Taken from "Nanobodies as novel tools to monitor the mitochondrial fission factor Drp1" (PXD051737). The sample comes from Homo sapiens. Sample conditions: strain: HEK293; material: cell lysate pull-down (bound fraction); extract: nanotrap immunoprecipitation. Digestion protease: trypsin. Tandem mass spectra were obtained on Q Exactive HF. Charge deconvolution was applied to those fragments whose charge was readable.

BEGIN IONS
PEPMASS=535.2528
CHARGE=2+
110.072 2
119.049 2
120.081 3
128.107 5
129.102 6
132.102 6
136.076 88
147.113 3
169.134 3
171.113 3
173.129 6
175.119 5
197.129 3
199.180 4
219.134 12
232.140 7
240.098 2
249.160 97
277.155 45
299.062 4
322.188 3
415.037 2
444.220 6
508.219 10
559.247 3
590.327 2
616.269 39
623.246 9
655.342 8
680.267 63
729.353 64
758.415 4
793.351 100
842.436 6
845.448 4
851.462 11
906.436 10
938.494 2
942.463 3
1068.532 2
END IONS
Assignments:
  175.119 y1+ +R
  232.140 y2+ +G
  508.219 y4+ +M(ox)E
  623.246 y5+ +D
  680.267 y6+ +G
  793.351 y7+ +L
  906.436 y8+ +L
  277.155 b2+ +YL
  444.220 y4-CH4SO+
  559.247 y5-CH4SO+
  616.269 y6-CH4SO+
  729.353 y7-CH4SO+
  842.436 y8-CH4SO+
  249.160 a2+
  171.113 internal LG
  136.076 immonium Y
What it could be:
* YLLGDM(ox)EGR	0.99
Molecular formula: C45H72N12O16S; Calculated monoisotopic mass: 1068.4910 Da; Error: +0.0 ppm; Explained intensity: 84%; Backbone bonds with an ion: 7 of 8; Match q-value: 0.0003; Protein match: DNA damage-binding protein 1 (DDB1, Q16531); Residues: 271-279; Species: Homo sapiens; Neutral mass: 1068.491 Da